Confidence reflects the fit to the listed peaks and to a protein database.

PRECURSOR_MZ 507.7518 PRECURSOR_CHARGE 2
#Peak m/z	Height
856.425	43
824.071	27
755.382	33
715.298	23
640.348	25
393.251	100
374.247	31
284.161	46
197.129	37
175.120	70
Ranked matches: {"GTTDEHAKR": "firm"}
Mods: none; Formula: C40H67N15O16; Monoisotopic mass: 1013.4890 Da; Mass error: +0.0 ppm; Explained intensity: 46%; Bond coverage: 5 of 8; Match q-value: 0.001; Measured neutral mass: 1013.489 Da; Cleavage: one end was not made by the enzyme
Assignments: 175.120 -> y1 | 374.247 -> y3 | 640.348 -> y5 | 755.382 -> y6 | 856.425 -> y7

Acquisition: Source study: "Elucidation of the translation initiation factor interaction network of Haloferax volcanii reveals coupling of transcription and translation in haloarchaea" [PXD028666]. In terms of species, the sample is from Haloferax volcanii. The study maps the protein-protein interaction network of archaeal translation initiation factors and RNA polymerase subunits in Haloferax volcanii. N-terminally His6-tagged baits were overproduced in deletion or wild-type strains, affinity isolated under high salt, and co-isolated proteins identified by LC-MS/MS, with DHFR-overproducing and empty-vector strains as negative controls, in three biological replicates. Sample conditions: material: cytoplasmic extract, nickel affinity eluate; extract: His6-tag co-affinity isolation, tryptic digest. Protease: trypsin. Fragmentation by HCD; spectra measured on LTQ Orbitrap Velos.